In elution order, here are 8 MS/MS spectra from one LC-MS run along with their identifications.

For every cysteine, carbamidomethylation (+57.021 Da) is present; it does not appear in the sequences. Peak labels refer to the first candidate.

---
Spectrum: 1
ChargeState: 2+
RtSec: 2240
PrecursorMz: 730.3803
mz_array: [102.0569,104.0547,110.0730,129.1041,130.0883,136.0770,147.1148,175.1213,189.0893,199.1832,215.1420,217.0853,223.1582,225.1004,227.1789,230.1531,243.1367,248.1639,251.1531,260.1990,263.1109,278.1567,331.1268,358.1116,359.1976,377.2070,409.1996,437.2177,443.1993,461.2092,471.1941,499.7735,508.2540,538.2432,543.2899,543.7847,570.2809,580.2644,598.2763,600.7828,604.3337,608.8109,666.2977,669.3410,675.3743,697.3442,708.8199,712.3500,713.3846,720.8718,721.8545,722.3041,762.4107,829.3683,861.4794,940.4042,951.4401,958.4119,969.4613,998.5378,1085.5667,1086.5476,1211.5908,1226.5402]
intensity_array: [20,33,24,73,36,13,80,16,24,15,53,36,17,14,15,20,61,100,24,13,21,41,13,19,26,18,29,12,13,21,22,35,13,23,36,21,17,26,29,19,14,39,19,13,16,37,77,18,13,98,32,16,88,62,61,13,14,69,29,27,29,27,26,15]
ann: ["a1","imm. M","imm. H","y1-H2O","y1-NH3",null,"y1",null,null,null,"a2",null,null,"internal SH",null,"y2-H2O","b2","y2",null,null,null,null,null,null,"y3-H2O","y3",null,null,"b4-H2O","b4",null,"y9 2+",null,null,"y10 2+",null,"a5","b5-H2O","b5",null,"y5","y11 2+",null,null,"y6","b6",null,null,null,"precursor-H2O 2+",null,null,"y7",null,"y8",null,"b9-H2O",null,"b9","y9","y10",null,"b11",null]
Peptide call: ELMSHVSANIETK at M+1 (near certain)
Bond coverage: 11 of 12

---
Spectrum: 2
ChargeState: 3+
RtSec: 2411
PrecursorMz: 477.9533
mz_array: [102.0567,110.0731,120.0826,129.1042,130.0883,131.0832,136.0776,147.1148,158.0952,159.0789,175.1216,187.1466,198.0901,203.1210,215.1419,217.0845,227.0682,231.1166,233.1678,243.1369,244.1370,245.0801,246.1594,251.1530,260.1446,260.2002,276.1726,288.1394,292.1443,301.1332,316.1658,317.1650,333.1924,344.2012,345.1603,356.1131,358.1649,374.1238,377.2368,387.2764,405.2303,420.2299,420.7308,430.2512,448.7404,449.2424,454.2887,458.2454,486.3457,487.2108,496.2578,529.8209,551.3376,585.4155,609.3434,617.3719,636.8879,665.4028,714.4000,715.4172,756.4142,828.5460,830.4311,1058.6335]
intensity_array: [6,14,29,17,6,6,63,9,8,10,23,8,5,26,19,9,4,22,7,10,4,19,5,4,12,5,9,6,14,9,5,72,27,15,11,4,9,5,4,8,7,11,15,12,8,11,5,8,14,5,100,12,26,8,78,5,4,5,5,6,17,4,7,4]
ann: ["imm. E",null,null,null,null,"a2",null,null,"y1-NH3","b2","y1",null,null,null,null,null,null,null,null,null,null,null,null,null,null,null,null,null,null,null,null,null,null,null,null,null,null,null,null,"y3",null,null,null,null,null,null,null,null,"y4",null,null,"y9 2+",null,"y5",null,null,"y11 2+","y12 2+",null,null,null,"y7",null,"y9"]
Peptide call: TGTITEDKVVLVR at M+1 (very likely)
Bond coverage: 8 of 12

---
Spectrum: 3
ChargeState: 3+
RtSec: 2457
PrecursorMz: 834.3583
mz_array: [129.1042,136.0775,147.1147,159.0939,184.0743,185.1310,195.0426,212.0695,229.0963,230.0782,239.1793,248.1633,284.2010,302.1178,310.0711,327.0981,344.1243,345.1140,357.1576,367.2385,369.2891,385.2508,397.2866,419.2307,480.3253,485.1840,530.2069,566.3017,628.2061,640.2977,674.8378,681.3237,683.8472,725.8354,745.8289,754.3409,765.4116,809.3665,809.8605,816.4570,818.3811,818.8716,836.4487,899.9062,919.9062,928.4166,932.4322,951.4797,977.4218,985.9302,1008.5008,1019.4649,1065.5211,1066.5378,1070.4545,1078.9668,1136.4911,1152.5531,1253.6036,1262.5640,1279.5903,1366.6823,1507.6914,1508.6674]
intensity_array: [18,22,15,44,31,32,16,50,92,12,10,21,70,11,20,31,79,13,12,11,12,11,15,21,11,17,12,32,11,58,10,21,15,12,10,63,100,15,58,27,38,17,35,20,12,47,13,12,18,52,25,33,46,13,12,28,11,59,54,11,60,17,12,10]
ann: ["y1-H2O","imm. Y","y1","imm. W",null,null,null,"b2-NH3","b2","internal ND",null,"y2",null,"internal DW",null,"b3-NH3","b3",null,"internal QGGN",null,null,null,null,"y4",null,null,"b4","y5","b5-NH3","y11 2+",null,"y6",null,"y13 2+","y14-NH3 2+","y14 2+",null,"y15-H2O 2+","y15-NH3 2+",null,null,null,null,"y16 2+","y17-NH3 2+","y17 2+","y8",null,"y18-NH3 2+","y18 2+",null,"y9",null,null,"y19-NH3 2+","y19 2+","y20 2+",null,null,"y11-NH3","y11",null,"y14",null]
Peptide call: NNDWN(deam)GYQGGNPYSNHDFGNTK at M+1 (very likely)
Bond coverage: 15 of 21

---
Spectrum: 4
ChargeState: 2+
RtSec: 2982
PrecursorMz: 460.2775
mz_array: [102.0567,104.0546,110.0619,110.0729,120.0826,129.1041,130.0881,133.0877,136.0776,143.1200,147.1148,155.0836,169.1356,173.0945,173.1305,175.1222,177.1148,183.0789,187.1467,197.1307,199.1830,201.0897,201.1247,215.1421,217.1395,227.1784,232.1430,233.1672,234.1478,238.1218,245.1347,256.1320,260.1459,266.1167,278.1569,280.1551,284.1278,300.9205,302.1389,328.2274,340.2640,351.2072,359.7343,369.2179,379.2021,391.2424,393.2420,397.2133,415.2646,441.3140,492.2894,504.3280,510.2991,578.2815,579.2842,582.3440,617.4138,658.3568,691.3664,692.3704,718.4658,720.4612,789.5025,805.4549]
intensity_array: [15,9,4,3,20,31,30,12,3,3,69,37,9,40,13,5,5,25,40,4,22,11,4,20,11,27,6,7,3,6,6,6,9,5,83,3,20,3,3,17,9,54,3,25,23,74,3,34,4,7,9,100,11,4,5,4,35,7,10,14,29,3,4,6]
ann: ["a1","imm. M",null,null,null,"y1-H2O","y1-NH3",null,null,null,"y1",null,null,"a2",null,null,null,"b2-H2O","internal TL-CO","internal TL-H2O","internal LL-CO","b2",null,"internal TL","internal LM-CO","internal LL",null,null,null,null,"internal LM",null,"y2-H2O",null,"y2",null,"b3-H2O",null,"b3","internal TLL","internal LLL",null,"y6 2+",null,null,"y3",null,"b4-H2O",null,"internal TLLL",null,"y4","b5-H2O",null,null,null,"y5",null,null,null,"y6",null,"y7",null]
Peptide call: EATLLLMK at M+1 (near certain)
Bond coverage: 7 of 7

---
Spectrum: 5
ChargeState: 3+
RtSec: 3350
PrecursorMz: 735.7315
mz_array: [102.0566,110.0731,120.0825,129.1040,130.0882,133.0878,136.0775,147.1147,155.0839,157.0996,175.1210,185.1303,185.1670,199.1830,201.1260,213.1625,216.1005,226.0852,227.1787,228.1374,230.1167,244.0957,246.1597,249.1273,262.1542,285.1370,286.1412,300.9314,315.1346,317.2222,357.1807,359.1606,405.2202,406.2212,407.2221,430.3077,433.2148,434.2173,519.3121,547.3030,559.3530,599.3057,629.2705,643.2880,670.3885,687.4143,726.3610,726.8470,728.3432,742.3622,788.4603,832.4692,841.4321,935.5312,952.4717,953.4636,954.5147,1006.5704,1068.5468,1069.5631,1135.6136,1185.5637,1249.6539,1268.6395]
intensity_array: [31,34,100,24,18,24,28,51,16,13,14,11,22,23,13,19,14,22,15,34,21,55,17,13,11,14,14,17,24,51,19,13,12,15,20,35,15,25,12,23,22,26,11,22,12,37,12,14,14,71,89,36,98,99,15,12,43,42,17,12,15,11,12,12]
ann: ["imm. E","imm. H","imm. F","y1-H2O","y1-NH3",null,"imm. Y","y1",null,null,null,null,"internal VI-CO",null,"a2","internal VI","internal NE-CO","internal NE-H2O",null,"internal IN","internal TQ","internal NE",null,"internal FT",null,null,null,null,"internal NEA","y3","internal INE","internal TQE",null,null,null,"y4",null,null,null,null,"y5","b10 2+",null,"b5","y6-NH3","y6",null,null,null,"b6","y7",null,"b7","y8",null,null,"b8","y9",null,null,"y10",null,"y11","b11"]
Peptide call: IDYHNVVINEAFTQEIGIK at M+2 (near certain)
Bond coverage: 13 of 18

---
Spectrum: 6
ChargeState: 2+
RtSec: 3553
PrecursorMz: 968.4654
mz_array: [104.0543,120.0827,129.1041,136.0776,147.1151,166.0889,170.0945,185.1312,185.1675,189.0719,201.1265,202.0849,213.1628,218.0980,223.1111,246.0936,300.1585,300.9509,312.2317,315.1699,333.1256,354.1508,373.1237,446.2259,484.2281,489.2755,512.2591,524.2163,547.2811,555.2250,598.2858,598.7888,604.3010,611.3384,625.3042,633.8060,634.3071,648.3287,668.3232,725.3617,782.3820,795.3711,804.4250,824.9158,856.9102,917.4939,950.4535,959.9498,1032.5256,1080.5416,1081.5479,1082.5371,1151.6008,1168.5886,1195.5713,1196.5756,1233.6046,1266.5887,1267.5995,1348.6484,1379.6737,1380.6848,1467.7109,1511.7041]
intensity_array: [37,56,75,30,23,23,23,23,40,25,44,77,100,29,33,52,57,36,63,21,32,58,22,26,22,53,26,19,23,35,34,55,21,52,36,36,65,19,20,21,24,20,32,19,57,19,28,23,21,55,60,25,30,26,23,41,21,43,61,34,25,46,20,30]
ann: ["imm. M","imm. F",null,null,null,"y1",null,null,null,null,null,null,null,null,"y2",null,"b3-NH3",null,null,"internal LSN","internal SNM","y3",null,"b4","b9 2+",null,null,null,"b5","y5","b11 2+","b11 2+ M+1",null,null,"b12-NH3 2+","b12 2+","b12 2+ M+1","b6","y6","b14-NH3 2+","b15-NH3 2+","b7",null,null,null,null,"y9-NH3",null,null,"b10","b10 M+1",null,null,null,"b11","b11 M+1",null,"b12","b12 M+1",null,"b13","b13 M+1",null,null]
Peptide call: KTSETTM(ox)TAIDALSNMGF at M+2 (near certain)
Bond coverage: 12 of 17

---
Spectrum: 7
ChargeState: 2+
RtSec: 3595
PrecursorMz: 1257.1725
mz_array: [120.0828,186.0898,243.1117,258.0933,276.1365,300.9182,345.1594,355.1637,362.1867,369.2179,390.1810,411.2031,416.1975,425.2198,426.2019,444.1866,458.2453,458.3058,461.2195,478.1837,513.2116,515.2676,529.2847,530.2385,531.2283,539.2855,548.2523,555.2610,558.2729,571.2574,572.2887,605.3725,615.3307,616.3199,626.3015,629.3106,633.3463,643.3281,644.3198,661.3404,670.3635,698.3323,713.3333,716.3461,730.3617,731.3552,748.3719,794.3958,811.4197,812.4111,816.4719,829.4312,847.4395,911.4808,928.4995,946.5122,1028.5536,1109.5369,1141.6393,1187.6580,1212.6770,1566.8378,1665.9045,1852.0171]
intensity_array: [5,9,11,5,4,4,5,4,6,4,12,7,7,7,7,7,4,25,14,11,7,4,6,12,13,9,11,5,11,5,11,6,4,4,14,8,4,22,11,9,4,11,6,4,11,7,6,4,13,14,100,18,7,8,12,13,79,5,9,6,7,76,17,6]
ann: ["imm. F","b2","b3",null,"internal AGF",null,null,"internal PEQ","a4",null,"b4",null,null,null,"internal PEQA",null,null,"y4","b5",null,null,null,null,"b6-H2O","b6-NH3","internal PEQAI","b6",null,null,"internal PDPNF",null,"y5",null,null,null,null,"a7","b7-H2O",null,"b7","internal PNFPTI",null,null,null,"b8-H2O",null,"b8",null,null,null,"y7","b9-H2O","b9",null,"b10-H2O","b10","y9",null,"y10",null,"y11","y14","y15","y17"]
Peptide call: NAGFASISVVPEQAIPDPNFPTIK at M+1 (near certain)
Bond coverage: 15 of 23

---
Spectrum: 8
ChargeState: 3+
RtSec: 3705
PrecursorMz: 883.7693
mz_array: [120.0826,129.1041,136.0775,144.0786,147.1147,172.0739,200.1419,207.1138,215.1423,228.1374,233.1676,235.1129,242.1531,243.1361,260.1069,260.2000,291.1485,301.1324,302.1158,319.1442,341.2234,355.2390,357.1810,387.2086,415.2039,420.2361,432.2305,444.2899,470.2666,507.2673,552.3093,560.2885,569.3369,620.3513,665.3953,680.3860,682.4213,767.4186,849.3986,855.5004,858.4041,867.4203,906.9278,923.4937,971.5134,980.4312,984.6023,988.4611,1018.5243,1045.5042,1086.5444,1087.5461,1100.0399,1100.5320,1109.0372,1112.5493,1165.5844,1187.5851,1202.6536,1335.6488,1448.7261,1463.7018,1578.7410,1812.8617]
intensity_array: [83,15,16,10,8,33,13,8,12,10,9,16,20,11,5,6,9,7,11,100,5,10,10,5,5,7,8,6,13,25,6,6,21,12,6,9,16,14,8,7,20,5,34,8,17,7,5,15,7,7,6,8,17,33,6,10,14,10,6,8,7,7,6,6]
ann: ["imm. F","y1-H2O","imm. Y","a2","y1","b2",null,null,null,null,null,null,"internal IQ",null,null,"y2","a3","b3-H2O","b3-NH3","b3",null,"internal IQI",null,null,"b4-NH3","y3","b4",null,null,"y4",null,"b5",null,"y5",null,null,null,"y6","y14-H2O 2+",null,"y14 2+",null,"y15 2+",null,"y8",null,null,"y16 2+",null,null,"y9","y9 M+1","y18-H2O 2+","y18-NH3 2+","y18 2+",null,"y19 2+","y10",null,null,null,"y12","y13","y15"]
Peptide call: NGFIQIYPHDFETDGFFISCLK at M+1 (near certain)
Bond coverage: 18 of 21

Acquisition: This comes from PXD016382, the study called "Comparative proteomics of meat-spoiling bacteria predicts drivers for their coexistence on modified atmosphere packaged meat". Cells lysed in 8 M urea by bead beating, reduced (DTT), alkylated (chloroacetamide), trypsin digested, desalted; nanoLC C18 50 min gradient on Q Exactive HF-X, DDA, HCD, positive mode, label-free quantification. Recorded for this sample: material: bacterial cells; medium: meat simulation medium; time: exponential growth phase. Peptides were generated by digestion with trypsin. Setup: Q Exactive HF-X, HCD.